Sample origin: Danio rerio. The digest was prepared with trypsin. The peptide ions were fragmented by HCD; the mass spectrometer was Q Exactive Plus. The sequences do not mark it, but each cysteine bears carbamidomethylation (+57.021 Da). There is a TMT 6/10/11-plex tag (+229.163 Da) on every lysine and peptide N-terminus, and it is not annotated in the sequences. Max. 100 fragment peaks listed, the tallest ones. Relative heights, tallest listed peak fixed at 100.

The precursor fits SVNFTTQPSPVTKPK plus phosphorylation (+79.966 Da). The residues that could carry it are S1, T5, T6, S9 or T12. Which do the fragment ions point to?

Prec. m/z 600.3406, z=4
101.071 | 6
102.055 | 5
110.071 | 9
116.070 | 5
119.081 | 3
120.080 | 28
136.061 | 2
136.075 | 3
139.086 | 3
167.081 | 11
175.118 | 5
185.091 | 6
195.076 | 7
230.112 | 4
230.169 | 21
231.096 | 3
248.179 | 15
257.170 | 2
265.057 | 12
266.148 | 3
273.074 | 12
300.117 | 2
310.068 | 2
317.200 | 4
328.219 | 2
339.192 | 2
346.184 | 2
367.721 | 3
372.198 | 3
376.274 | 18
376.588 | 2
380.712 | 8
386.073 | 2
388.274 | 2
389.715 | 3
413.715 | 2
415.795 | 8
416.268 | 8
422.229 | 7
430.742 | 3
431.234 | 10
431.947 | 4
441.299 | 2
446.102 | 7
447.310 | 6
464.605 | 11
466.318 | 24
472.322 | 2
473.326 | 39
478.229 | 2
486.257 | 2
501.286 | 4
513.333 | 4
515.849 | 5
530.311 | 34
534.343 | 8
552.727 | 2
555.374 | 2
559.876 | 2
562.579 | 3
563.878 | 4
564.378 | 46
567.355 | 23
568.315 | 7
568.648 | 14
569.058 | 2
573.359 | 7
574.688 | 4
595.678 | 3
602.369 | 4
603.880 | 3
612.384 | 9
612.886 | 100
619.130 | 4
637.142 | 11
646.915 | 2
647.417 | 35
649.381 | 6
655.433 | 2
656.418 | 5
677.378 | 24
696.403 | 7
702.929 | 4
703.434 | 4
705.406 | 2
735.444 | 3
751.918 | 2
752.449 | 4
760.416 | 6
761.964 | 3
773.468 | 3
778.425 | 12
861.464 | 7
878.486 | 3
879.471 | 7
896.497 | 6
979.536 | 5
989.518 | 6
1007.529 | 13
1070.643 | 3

The fragment evidence, y8+++ at 464.605, b6 at 879.471 and b7 at 1007.529, agrees with S9 but not with T6. Fits S9, not T12: y4++ at 466.318, y5++ at 515.849 and y6++ at 564.378. On the basis of y8+++ at 464.605, b5 at 778.425 and b7 at 1007.529, the site that fits is S9, not T5. With the modification at S9, the peptide reads SVNFTTQPS(+79.97)PVTKPK.

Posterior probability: 0.99
Peak labels: 101.071 [immonium Q]; 120.080 [immonium F]; 230.112 [internal-TQ]; 230.169 [intact tag]; 265.057 [internal-PS(+79.97)]; 317.200 [b1]; 376.274 [y1]; 376.588 [y6+++]; 388.274 [a2]; 415.795 [y3++]; 416.268 [b2]; 464.605 [y8+++]; 466.318 [y4++]; 473.326 [y2]; 478.229 [internal-FTTQ]; 515.849 [y5++]; 530.311 [b3]; 555.374 [y6-H2O++]; 564.378 [y6++]; 647.417 [y8-H3PO4++]; 649.381 [a4]; 655.433 [internal-PVTK]; 677.378 [b4]; 696.403 [y8++]; 751.918 [y9-NH3++]; 760.416 [b5-H2O]; 761.964 [y10-H3PO4++]; 778.425 [b5]; 861.464 [b6-H2O]; 879.471 [b6]; 979.536 [a7]; 989.518 [b7-H2O]; 1007.529 [b7]